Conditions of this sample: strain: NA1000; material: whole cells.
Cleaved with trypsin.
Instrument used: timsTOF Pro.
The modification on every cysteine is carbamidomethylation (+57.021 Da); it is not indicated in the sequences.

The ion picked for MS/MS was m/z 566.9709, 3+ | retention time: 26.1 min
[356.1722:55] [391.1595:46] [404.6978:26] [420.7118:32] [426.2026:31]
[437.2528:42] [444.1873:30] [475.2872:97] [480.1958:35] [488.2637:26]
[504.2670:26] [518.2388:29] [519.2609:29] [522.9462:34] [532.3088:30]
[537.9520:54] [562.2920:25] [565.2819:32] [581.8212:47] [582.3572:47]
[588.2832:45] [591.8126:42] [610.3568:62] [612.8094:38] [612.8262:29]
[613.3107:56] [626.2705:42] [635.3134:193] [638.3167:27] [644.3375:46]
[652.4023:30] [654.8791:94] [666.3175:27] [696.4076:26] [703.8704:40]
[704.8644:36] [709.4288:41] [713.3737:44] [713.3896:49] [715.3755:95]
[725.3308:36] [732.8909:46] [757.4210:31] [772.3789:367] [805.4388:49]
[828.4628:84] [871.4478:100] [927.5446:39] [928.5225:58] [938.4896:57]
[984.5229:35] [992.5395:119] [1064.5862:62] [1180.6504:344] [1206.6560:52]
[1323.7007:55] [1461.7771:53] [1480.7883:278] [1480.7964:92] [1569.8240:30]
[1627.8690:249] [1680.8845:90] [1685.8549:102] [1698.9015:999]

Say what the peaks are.
475.2872 [y4+], 635.3134 [y5+ +C], 772.3789 [y6+ +H], 871.4478 [y7+ +V], 984.5229 [y8+ +L], 1180.6504 [y10+ +PV], 654.8791 [y11++ +K], 1480.7964 [y13+ +GD], 1627.8690 [y14+ +F], 391.1595 [b4+], 519.2609 [b5+ +K], 715.3755 [b7+ +PV], 828.4628 [b8+ +L], 927.5446 [b9+ +V], 1064.5862 [b10+ +H], 612.8094 [b11++ +C], 1323.7007 [b12+ +V], 581.8212 [y10-H2O++], 805.4388 [y14-H2O++], 703.8704 [b13-H2O++], 1698.9015 [parent+], 613.3107 [b11++ M+1]

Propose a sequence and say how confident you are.
AFGDKPVLVHCVTQK
P(correct): 99%

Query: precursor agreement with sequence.
Calc. m/z 566.9714, error -0.8 ppm.

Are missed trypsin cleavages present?
Zero missed sites.

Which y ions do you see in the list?
y4, y5, y6, y7, y8, y10, y11, y13 and y14.

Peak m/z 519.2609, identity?
It is b5+ at m/z 519.2609: the first 5 residues (AFGDK), charge 1+.